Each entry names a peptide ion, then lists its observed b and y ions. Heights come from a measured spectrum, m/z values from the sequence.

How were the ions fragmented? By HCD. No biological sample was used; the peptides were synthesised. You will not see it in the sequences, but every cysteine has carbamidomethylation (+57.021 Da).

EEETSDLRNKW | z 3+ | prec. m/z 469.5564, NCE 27
205.10	22	y1
259.09	5	b2
302.17	1	y4(2+)
333.19	2	y2
358.71	51	y5(2+)
388.14	1	b3
416.23	13	y6(2+)
447.24	2	y3
459.74	73	y7(2+)
510.27	100	y8(2+)
574.79	69	y9(2+)
601.79	4	b10(2+)
603.34	3	y4
639.31	7	y10(2+)
716.42	4	y5
831.45	3	y6
918.48	4	y7
1019.53	1	y8

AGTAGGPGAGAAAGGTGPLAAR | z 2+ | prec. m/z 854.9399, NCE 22
175.12	16	y1
230.11	6	b3
246.16	17	y2
317.19	13	y3
415.19	12	b6
527.33	9	y5
569.27	10	b8
584.35	20	y6
640.30	35	b9
647.85	100	y16(2+)
676.36	48	y17(2+)
685.40	6	y7
697.33	7	b10
704.87	49	y18(2+)
740.39	19	y19(2+)
742.42	20	y8
768.36	19	b11
790.91	15	y20(2+)
799.44	46	y9
839.40	25	b12
870.48	43	y10
910.44	19	b13
941.52	44	y11
1012.55	11	y12
1069.57	91	y13
1125.53	13	b16
1140.61	12	y14
1294.69	36	y16
1351.71	8	y17
1408.73	14	y18
1534.76	6	b21

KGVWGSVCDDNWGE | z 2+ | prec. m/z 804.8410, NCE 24
148.06	13	y1
205.08	28	y2
285.19	16	b3
391.16	41	y3
471.27	19	b4
528.29	12	b5
609.76	21	b11(2+)
615.32	12	b6
702.80	100	b12(2+)
714.39	34	b7
731.31	23	b13(2+)
874.42	16	b8
895.29	12	y7
989.45	16	b9
1104.48	18	b10
1218.52	82	b11